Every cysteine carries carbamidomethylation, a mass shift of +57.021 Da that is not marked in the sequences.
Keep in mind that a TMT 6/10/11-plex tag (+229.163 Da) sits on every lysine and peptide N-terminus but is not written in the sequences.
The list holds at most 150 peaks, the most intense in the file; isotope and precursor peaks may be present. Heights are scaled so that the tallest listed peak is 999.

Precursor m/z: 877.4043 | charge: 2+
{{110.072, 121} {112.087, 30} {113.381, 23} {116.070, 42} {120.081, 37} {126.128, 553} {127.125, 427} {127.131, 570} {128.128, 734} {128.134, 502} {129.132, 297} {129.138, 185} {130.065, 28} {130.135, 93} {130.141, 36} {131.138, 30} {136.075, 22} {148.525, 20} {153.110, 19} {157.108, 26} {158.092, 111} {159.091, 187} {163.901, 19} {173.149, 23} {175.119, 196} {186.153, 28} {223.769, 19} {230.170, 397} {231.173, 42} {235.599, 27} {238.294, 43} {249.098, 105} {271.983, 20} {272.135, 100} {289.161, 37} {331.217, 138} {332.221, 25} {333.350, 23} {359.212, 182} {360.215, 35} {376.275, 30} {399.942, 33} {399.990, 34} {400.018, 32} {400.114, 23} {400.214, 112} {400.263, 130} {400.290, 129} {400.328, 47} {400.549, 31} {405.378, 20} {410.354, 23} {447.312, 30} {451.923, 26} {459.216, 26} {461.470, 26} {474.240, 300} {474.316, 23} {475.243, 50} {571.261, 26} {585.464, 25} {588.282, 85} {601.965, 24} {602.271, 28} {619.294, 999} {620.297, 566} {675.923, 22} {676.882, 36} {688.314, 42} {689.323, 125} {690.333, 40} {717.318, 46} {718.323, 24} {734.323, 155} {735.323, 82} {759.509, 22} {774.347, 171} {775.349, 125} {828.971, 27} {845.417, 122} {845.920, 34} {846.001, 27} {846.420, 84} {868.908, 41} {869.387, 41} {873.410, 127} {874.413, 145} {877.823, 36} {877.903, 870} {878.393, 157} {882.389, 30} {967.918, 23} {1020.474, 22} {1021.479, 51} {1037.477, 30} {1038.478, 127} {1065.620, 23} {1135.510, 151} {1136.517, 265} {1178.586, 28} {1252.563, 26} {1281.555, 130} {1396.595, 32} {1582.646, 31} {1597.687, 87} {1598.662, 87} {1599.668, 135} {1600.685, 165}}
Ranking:
* EDNEGVFN[+0.9840]GSWGGR (confidence 0.99)
Mods: deamidation on N8
Chemical formula: C72[13C]4H109N20[15N]O27
Theoretical neutral mass: 1752.7906 Da
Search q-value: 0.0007
Protein: Alpha-aminoadipic semialdehyde dehydrogenase (Aldh7a1, Q64057)
Location: 49-62
Organism: Rattus norvegicus
Residues the ladder does not order: G9-W11
Fragment matches: [(112.087, "imm. R-NH3"), (120.081, "imm. F"), (126.128, "reporter"), (127.125, "reporter"), (127.131, "reporter"), (128.128, "reporter"), (128.134, "reporter"), (129.132, "reporter"), (129.138, "reporter"), (130.135, "reporter"), (130.141, "reporter"), (131.138, "reporter"), (157.108, "y1-H2O"), (158.092, "y1-NH3"), (159.091, "imm. W"), (175.119, "y1"), (230.170, "cleaved tag"), (231.173, "cleaved tag iso1"), (272.135, "y3-NH3"), (289.161, "y3"), (331.217, "a1"), (332.221, "a1 iso1"), (359.212, "b1"), (360.215, "b1 iso1"), (474.240, "b2"), (475.243, "b2 iso1"), (571.261, "b3-NH3"), (588.282, "b3"), (602.271, "y6-NH3"), (619.294, "y6"), (620.297, "y6 iso1"), (717.318, "b4"), (718.323, "b4 iso1"), (734.323, "y7"), (735.323, "y7 iso1"), (774.347, "b5"), (775.349, "b5 iso1"), (845.417, "a6"), (846.420, "a6 iso1"), (873.410, "b6"), (1020.474, "b7"), (1037.477, "y10"), (1135.510, "b8")]

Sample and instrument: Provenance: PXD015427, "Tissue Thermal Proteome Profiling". Origin (species): Rattus norvegicus. The digest was prepared with trypsin. The fragmentation method was HCD, and the measurements were made on Q Exactive.